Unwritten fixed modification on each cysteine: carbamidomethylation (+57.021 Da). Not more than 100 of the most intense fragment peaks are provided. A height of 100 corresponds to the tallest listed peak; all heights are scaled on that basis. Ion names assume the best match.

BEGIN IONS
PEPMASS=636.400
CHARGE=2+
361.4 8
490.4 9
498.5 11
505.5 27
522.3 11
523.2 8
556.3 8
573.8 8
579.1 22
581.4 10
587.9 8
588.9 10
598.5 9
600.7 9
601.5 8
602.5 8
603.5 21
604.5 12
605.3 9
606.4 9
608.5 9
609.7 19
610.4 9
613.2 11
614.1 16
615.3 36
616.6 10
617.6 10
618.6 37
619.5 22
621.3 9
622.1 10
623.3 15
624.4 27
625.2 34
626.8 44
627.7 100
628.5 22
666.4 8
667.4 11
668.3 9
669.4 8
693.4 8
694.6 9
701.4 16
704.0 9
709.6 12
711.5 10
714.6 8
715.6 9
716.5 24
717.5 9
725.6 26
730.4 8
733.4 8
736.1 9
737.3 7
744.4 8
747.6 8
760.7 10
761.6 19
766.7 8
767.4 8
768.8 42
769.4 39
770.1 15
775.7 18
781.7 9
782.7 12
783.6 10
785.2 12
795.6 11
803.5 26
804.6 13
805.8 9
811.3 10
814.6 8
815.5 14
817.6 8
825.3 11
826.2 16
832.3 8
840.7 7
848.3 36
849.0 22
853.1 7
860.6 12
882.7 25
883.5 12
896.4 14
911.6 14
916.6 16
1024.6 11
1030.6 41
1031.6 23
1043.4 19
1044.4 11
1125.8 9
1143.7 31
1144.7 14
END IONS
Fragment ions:
mz,ion
361.4,y3 +LTK
490.4,y4 +E
603.5,y5 +L
716.5,y6 +L
803.5,y7 +S
916.6,y8 +L
1030.6,y9 +N
1143.7,y10 +I
556.3,b5
669.4,b6 +L
911.6,b8 +LE
1024.6,b9 +L
1125.8,b10 +T
627.7,precursor-H2O 2+
717.5,y6 isotope
804.6,y7 isotope
1031.6,y9 isotope
1144.7,y10 isotope
Leading candidate: KINLSLLELTK
Est. probability: 0.99
PTMs: none
Calculated mass: 1270.7860 Da
Cleavages seen: 10 of 10
Observed mass: 1270.785 Da
Residues the ladder does not order: none

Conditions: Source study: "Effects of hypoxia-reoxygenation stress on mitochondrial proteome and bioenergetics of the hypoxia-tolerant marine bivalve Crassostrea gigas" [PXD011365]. organism=Magallana gigas. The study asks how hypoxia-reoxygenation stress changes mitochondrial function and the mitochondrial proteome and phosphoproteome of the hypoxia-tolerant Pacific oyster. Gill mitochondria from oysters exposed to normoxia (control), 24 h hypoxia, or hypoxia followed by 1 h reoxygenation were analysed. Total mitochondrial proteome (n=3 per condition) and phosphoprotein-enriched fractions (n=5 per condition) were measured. Experimental condition: material: gill mitochondria; extract: phosphoprotein-enriched mitochondrial proteins. Proteolytic enzyme: trypsin. The fragment scans are low resolution (about ±0.5 m/z).